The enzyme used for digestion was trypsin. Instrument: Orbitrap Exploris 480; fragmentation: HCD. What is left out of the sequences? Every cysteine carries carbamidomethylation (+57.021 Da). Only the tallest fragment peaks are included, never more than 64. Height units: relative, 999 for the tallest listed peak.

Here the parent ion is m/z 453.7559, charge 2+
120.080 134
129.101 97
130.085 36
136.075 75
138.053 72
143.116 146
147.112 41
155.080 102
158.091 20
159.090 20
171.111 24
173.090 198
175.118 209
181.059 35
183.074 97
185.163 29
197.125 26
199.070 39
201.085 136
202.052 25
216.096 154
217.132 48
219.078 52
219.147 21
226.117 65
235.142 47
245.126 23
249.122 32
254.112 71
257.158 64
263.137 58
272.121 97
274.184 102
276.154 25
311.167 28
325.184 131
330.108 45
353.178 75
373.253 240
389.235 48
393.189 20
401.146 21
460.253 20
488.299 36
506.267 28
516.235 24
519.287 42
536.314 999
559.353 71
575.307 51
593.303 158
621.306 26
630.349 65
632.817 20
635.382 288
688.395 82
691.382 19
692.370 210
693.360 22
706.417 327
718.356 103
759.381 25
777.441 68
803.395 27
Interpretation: EAAVYVVR
Estimated confidence: 99%
Modifications: none
Chemical formula: C41H67N11O12
Theoretical neutral mass: 905.4971 Da
Precursor error: +0.2 ppm
Share of listed intensity explained: 59%
Backbone bonds with an ion: 7 of 7
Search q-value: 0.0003
Neutral mass: 905.497 Da
Stretches of unproven order: none
Ions assigned:
| m/z | ion |
|---|---|
| 536.314 | y4 |
| 706.417 | y6 |
| 635.382 | y5 |
| 373.253 | y3 |
| 175.118 | y1 |
| 173.090 | a2 |
| 143.116 | internal AV-CO |
| 201.085 | b2 |
| 274.184 | y2 |
| 272.121 | b3 |
| 183.074 | b2-H2O |
| 136.075 | Y immonium |
| 353.178 | b4-H2O |
| 254.112 | b3-H2O |
| 257.158 | y2-NH3 |
| 263.137 | internal VY |
| 389.235 | y7²⁺ |
| 235.142 | internal VY-CO |
| 519.287 | y4-NH3 |
| 171.111 | internal AV |
| 516.235 | b5-H2O |
| 158.091 | y1-NH3 |